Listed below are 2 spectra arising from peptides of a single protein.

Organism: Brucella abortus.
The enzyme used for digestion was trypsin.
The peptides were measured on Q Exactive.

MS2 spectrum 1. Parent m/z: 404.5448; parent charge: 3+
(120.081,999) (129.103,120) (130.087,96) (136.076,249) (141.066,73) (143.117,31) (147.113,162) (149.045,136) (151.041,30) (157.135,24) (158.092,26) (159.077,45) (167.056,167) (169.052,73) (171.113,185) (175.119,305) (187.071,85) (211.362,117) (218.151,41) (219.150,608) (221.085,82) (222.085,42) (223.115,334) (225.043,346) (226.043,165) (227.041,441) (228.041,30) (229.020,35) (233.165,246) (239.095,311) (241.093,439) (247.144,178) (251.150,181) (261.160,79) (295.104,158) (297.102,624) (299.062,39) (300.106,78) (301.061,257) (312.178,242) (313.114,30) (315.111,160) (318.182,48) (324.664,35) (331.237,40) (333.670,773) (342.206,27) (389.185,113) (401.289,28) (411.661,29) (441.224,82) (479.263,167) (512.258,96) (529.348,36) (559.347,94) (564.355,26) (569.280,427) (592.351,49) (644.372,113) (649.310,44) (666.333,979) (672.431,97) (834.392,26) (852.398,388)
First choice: VFIGEPGAEHR - 99%
Assignments:
mz,ion
120.081,immonium F
666.333,y6
333.670,y6^2
219.150,a2
569.280,y5
852.398,y8
175.119,y1
233.165,int(FI-28)
312.178,y2
171.113,int(IG)
247.144,b2
389.185,y7-18^2
512.258,y4
187.071,int(GE)
441.224,y3
261.160,int(FI)
318.182,int(FIG)
159.077,int(GE-28)
649.310,y6-17
324.664,y6-18^2
143.117,int(IG-28)
834.392,y8-18
158.092,y1-17
Probably mixed in: HLIDIAK (2+, m/z 405.25): y1 147.113, y2 218.151, b2 251.150, y3 331.237, b4 479.263, y5 559.347, y6 672.431

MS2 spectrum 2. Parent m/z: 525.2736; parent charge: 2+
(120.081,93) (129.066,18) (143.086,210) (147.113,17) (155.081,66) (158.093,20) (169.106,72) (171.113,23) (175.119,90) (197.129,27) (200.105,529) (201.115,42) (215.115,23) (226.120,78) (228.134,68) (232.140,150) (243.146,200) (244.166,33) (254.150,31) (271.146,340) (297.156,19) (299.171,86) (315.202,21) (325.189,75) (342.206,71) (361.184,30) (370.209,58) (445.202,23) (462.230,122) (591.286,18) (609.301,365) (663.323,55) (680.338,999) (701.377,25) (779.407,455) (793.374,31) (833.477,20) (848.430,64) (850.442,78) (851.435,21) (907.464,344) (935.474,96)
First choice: AAGAVAFTEGR - 99%
Assignments:
mz,ion
680.338,y6
200.105,b3
779.407,y7
609.301,y5
907.464,y9
232.140,y2
462.230,y4
120.081,immonium F
175.119,y1
299.171,int(AGAV)
850.442,y8
228.134,int(GAV)
370.209,b5
361.184,y3
171.113,int(AV)
445.202,y4-17
215.115,y2-17
158.093,y1-17
591.286,y5-18
129.066,int(AG)

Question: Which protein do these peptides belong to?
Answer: PyrC-2, dihydroorotase, multifunctional complex type (pyrC-2, Q577Z9).

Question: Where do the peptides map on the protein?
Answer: VFIGEPGAEHR (66-76), AAGAVAFTEGR (148-158).

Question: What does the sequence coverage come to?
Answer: Out of 428 residues, 22; that is 5%.